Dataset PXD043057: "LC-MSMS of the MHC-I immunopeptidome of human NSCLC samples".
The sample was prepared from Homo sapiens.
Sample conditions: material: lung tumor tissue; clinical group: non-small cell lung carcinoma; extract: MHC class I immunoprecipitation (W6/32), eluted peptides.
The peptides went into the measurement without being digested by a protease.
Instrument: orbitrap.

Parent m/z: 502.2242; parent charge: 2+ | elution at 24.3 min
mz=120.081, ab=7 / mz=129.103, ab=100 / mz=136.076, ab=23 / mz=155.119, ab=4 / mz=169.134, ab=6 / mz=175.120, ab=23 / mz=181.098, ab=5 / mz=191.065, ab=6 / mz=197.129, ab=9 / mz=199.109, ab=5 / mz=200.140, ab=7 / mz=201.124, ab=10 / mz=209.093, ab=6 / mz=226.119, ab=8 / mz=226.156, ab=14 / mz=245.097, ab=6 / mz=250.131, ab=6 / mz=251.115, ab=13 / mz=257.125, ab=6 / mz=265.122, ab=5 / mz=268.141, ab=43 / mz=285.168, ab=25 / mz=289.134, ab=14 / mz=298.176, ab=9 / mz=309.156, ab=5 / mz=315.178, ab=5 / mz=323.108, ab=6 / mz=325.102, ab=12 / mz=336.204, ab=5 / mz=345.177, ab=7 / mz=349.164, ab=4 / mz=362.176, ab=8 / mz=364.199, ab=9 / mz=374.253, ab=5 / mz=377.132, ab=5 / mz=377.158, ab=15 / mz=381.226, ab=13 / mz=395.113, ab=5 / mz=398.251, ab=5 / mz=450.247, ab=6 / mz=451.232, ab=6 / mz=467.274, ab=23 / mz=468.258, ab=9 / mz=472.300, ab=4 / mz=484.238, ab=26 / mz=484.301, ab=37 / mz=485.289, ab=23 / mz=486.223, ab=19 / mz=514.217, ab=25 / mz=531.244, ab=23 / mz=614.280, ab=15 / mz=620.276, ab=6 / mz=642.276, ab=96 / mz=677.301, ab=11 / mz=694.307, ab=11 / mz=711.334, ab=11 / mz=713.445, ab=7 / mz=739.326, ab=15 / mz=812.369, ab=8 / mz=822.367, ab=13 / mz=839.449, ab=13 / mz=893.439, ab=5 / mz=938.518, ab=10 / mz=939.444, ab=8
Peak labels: y2-64 at 201.12, y2 at 265.12, y3-64 at 298.18, a3 at 349.16, y3 at 362.18, b3 at 377.16, a4 at 486.22, b4 at 514.22, a5 at 614.28, b5 at 642.28, a6 at 711.33, b6 at 739.33, b7-64 at 822.37
Ranked matches:
1. [Gln->pyro-Glu]-QQHHQPM[Oxidation]V: strong
PTMs: cyclisation to pyroglutamate on the N-terminus and oxidation on M7
Molecular formula: C42H62N14O13S
Error: -0.3 ppm
Share of listed intensity explained: 27%
Backbone bonds with an ion: 4 of 7
Protein match: Protein unc-13 homolog D (UNC13D, Q70J99)
Position in protein: 474-481